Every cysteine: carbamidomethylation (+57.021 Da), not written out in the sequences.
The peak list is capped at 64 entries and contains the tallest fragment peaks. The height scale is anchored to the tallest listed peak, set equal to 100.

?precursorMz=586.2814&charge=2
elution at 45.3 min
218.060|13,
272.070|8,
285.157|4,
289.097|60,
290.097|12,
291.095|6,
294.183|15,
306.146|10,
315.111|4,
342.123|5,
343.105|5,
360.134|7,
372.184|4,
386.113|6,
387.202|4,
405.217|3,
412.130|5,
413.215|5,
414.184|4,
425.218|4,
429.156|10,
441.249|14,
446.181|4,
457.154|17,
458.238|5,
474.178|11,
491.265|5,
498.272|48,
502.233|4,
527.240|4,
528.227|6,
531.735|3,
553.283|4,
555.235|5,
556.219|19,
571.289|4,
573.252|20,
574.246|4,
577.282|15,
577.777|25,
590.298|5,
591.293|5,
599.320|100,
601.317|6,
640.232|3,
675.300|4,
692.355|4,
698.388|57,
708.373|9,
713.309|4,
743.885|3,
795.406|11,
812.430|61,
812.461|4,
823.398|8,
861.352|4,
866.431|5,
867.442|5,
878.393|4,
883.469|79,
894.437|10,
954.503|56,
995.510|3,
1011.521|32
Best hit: CGAANVTGFFK
Estimated confidence: 99%
Explained intensity: 75% | Bond coverage: 9 of 10
Fragment annotation:
218.06,b2+
285.16,int(ANV)
289.10,b3+
294.18,y2+
306.15,int(TGF)
342.12,b4-H2O+
360.13,b4+
441.25,y3+
446.18,a5+
457.15,b5-NH3+
474.18,b5+
498.27,y4+
555.24,b6-H2O+
556.22,b6-NH3+
573.25,b6+
577.28,p-H2O++
599.32,y5+
698.39,y6+
713.31,b8-H2O+
795.41,y7-NH3+
812.43,y7+
861.35,b9-NH3+
883.47,y8+
954.50,y9+
1011.52,y10+

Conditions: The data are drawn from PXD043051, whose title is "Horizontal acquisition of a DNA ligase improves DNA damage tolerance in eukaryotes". Organism: Adineta vaga. Sample details: material: whole animal soluble protein extract. Protease: trypsin. Instrument used: timsTOF Pro.